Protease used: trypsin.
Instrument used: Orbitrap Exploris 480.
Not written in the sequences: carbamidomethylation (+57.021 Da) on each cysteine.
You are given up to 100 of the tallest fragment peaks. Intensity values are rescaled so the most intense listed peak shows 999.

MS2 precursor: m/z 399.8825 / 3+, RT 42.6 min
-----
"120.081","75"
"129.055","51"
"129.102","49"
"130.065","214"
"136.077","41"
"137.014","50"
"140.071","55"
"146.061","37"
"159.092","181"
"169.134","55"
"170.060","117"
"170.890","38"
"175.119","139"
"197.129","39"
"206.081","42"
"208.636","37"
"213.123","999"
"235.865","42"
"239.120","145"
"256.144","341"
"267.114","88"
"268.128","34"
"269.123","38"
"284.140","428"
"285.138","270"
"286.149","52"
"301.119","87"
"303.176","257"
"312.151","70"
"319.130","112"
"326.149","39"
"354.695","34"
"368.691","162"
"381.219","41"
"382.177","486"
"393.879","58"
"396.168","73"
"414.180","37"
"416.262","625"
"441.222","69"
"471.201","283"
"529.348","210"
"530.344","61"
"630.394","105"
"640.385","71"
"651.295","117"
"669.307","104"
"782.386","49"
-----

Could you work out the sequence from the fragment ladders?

The precursor is at m/z 399.8825, its charge is 3+, and its neutral mass is 1196.626 Da.

y series, read from the C-terminus, beginning at water plus a proton (19.018):
y1 175.119: +156.101 = R
y2 303.176: +128.057 = Q
y3 416.262: +113.086 = L/I
y4 529.348: +113.086 = L/I
y5 630.394: +101.046 = T
MH+ minus the last y ion: 567.24 = a stretch of undetermined residues

Beginning at a proton (1.007), read the b ions from the N-terminus:
b2 285.138: +284.131 = maybe F + H; order not shown
b3 414.180: +129.042 = E
b4 471.201: +57.021 = G
b6 669.307: +198.106 = maybe P + T; order not shown
b7 782.386: +113.079 = L/I
Delta (MH+ - H2O - last b): 397.24 = a stretch of undetermined residues

Given the precursor mass, the b ion at 471.201 and the y ion at 630.394 break bonds that are 97.05 apart: P

Putting the steps together: <284.131>EGPTLLQR. This is not a full sequence. Each L may be isoleucine.

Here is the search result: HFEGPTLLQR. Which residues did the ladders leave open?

284.131 = HF (calculated 284.127)
Peptide mass: 1196.630 Da (calculated).

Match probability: 99%
Assigned peaks:
120.081 Imm-F
175.119 y1+
208.636 y3++
285.138 b2+
286.149 y2-NH3+
303.176 y2+
326.149 b6-H2O++
393.879 parent-H2O+++
396.168 b3-H2O+
414.180 b3+
416.262 y3+
471.201 b4+
529.348 y4+
630.394 y5+
651.295 b6-H2O+
669.307 b6+
782.386 b7+